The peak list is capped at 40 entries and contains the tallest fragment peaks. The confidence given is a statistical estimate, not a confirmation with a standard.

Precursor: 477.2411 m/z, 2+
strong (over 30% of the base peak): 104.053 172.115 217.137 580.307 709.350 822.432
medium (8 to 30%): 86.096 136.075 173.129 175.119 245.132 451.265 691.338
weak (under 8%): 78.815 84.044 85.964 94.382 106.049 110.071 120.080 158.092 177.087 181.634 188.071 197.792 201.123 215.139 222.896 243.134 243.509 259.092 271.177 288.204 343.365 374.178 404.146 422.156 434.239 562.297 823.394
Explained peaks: 84.044 Imm-E-H2O, 86.096 Imm-L/I, 104.053 Imm-M, 136.075 Imm-Y, 158.092 y1-NH3, 175.119 y1, 215.139 internal LE-CO, 217.137 a2, 243.134 internal LE, 245.132 b2, 259.092 internal EE, 271.177 y2-NH3, 288.204 y2, 374.178 b3, 404.146 internal EEY-H2O, 422.156 internal EEY, 434.239 y3-NH3, 451.265 y3, 562.297 y4-H2O, 580.307 y4, 691.338 y5-H2O, 709.350 y5, 822.432 y6
Proposed peptide: MLEEYLR
Chance of being right: 99%
Also possible: none
Calculated mass: 952.4688 Da; Precursor error: -1.2 ppm; Explained intensity: 84%; Neutral mass: 952.468 Da; Cleavage: one end was not made by the enzyme

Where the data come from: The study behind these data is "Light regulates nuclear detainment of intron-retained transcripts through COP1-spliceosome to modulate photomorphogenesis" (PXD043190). This one is from Arabidopsis thaliana. Protein cleavage by trypsin. Setup: Orbitrap Fusion, HCD.